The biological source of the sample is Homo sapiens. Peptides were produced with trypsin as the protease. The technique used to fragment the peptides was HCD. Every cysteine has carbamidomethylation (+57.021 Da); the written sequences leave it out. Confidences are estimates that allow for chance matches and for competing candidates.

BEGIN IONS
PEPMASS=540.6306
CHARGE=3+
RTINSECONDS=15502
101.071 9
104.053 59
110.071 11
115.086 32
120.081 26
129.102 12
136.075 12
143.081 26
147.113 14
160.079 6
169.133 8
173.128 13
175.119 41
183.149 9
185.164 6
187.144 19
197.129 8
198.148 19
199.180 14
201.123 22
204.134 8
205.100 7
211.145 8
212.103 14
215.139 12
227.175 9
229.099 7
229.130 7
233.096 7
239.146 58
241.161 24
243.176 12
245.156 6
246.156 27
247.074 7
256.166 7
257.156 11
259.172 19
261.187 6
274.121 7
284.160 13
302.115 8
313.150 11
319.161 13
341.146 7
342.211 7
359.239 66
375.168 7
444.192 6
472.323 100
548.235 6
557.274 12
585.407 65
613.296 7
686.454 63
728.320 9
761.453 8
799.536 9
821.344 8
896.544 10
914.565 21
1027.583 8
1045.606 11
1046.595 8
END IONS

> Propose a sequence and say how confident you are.
  AAMTSLMDLTLLLAR, secure, 99%

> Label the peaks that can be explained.
104.053 (imm M), 115.086 (a2), 143.081 (b2), 173.128 (int SL-CO), 175.119 (y1), 187.144 (int LT-CO), 197.129 (int LT-H2O), 199.180 (int LL-CO), 201.123 (int SL), 205.100 (int MT-CO), 215.139 (int LT), 227.175 (int LL), 229.130 (y2-NH3), 233.096 (int MT), 246.156 (y2), 247.074 (int MD), 274.121 (b3), 342.211 (y3-NH3), 359.239 (y3), 375.168 (b4), 444.192 (b5-H2O), 472.323 (y4), 557.274 (b6-H2O), 585.407 (y5), 686.454 (y6), 799.536 (y7), 821.344 (b8), 914.565 (y8), 1045.606 (y9)

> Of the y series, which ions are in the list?
y1, y2, y3, y4, y5, y6, y7, y8 and y9.

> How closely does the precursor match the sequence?
Calc. m/z 540.6335, error -5.3 ppm.